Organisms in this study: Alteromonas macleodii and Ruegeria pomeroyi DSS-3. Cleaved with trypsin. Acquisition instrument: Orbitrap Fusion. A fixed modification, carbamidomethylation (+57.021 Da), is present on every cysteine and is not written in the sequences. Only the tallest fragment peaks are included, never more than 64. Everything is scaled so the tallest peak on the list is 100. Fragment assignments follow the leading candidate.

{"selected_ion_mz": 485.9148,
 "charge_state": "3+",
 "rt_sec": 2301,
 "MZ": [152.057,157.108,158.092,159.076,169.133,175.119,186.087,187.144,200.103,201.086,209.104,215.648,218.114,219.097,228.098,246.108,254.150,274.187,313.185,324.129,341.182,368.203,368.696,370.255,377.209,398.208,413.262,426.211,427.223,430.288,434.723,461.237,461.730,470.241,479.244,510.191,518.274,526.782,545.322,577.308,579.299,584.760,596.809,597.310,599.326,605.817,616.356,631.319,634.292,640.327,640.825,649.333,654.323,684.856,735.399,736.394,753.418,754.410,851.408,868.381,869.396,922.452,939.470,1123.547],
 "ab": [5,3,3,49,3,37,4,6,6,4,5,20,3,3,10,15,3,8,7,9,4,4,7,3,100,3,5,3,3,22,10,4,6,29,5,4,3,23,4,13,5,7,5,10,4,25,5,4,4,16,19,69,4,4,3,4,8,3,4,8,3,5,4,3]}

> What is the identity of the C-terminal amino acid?
Arginine, symbol R.

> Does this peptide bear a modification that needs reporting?
The answer is no.

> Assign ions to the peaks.
175.119 y1+ +R, 430.288 y3+ +VR, 215.648 y3++, 616.356 y5+ +AD, 753.418 y6+ +H, 377.209 y6++, 434.723 y7++ +D, 939.470 y8+ +A, 470.241 y8++, 526.782 y9++ +I, 577.308 y10++ +T, 605.817 y11++ +G, 649.333 y12++ +S, 684.856 y13++ +A, 159.076 b2+ +SA, 246.108 b3+ +S, 157.108 y1-H2O+, 158.092 y1-NH3+, 413.262 y3-NH3+, 599.326 y5-NH3+, 735.399 y6-H2O+, 368.203 y6-H2O++, 368.696 y6-NH3++, 851.408 y7-NH3+, 426.211 y7-NH3++, 922.452 y8-NH3+, 461.237 y8-H2O++, 461.730 y8-NH3++, 518.274 y9-NH3++, 596.809 y11-H2O++, 597.310 y11-NH3++, 640.327 y12-H2O++, 640.825 y12-NH3++, 228.098 b3-H2O+, 218.114 a3+, 209.104 internal HA, 324.129 internal ADH

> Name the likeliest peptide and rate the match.
1. SASGTIADHADVRR [99%]

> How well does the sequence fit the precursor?
The computed m/z is 485.9148; the error is therefore 0.0 ppm.

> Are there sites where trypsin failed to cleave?
1 missed: after R13.

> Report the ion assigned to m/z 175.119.
For m/z 175.119, the assignment is y1+: the last residue (R), charge 1+.